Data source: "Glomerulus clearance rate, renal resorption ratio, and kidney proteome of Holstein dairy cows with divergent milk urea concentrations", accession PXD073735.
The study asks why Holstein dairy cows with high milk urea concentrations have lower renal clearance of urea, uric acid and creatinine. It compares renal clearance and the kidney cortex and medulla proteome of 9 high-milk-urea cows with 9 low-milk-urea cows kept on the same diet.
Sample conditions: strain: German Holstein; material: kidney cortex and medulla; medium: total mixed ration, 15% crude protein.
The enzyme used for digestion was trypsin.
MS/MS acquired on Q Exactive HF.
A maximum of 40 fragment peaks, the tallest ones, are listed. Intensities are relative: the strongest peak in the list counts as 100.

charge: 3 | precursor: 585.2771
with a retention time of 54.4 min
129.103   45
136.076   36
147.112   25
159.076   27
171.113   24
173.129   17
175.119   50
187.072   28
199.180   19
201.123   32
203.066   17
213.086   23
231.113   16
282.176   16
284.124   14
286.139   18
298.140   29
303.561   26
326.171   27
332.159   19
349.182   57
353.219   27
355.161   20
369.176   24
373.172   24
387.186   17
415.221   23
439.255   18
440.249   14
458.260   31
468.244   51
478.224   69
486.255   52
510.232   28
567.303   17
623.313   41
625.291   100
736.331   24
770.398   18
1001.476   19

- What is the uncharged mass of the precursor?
  1752.809 Da = 3 × (m/z − 1.00728).

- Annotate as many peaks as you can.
  175.12 (y1+ +R), 349.18 (y3+ +SS), 478.22 (y4+ +E), 625.29 (y5+ +F), 203.07 (b2+ +SD), 373.17 (b4+ +AV), 510.23 (b5+ +H), 623.31 (b6+ +L), 1001.48 (b10+), 332.16 (y3-NH3+), 736.33 (y6-NH3+), 355.16 (b4-H2O+), 159.08 (internal DA-CO), 171.11 (internal AV), 187.07 (internal DA), 286.14 (internal DAV)

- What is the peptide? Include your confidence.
  - SDAVHLFSGSQFESSR, 99%

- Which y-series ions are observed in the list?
  y1, y3, y4 and y5.

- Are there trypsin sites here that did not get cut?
  There are none.